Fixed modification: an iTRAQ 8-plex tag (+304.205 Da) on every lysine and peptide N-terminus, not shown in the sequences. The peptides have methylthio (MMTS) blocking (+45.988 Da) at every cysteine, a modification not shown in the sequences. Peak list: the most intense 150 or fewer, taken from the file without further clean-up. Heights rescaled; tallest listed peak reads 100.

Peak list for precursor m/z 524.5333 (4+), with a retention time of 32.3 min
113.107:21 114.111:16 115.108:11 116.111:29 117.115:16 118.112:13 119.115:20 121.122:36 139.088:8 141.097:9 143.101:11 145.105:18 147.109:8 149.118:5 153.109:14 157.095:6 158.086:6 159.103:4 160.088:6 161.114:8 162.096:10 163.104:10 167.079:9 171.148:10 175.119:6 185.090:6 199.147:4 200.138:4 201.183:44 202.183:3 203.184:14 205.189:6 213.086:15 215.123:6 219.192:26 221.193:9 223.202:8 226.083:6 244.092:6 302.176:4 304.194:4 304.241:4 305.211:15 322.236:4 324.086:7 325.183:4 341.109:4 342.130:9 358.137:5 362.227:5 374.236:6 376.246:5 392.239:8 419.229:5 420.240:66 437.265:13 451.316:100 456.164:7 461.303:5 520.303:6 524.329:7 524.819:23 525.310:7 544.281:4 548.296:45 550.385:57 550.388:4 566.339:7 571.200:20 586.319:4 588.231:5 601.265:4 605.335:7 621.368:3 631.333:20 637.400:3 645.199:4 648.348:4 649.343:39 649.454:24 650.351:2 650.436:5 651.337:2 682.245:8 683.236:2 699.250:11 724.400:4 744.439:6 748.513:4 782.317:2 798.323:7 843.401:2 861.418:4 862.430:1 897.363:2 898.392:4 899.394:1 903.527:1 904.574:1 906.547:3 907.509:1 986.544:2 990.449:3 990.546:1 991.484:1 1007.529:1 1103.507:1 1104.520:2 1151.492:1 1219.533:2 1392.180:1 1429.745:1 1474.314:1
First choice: DQTPDENDQVVVK
Est. probability: 99%
Modifications: only the fixed ones; Elemental formula: C75[13C]14H147N23[15N]2O32; Calculated mass: 2094.1054 Da; Bond coverage: 11 of 12; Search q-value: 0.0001; Protein: Insulin-like growth factor 2 mRNA-binding protein 3 (IGF2BP3, O00425); Location: 526-538; Observed mass: 2094.104 Da; Order not shown by the fragments: P4-D5
Identified fragments: y1 451.316, b1 420.240, b2 548.296, b3 649.343, tag reporter 121.122, tag reporter 116.111, y3 649.454, tag reporter 113.107, b3-18 631.333, tag reporter 119.115, internal PDEND 571.200, tag reporter 114.111, tag reporter 117.115, whole tag 305.211, tag reporter 118.112, internal PDENDQ 699.250, tag reporter 115.108, internal PDE 342.130, a1 392.239, a2 520.303, internal NDQ 358.137, y2 550.388, b5 861.418, y4 748.513, b6 990.449, b7 1104.520, b5-18 843.401, b8 1219.533, b3 M+1 650.351, y10-17 1429.745

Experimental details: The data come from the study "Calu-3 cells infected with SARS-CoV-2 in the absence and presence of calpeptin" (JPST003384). The sample derives from Homo sapiens. The digest was prepared with trypsin. Spectra from TripleTOF 5600.